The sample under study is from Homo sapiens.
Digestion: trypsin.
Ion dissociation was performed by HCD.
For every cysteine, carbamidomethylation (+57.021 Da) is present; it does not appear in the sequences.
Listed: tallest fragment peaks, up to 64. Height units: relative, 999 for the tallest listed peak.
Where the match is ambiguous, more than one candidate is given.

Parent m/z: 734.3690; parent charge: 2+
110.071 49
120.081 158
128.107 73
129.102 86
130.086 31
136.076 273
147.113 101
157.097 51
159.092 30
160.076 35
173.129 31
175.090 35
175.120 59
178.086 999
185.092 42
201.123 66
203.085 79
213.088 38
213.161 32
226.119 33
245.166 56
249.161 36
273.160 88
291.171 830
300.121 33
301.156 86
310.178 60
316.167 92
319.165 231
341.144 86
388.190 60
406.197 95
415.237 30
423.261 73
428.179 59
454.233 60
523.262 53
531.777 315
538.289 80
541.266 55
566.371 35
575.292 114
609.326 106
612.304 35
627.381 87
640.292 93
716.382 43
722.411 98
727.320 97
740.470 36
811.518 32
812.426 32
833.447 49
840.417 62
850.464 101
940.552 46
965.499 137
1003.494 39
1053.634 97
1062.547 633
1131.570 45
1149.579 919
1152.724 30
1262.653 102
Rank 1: [Acetyl]-YISPDQLADLYK
Estimated probability: 99%
PTMs: acetylation on the N-terminus
Formula: C68H102N14O22
Theoretical neutral mass: 1466.7293 Da
Error: -4.0 ppm
Cleavages seen: 11 of 11
Taxon: Homo sapiens
Observed mass: 1466.723 Da
Order not shown by the fragments: none
Fragment matches:
129.102: y1-H2O
130.086: y1-NH3
136.076: imm Y
147.113: y1
157.097: internal SP-CO
173.129: internal IS-CO
178.086: a1
185.092: internal SP
201.123: internal IS
213.088: internal PD
291.171: a2
300.121: internal SPD
301.156: b2-H2O
310.178: y2
319.165: b2
341.144: internal PDQ
388.190: b3-H2O
406.197: b3
423.261: y3
428.179: internal SPDQ
454.233: internal PDQL
523.262: y9-NH3++
531.777: y9++
538.289: y4
575.292: y10++
609.326: y5
640.292: internal PDQLAD
722.411: y6
833.447: y7-NH3
850.464: y7
965.499: y8
1062.547: y9
1131.570: y10-H2O
1149.579: y10
1262.653: y11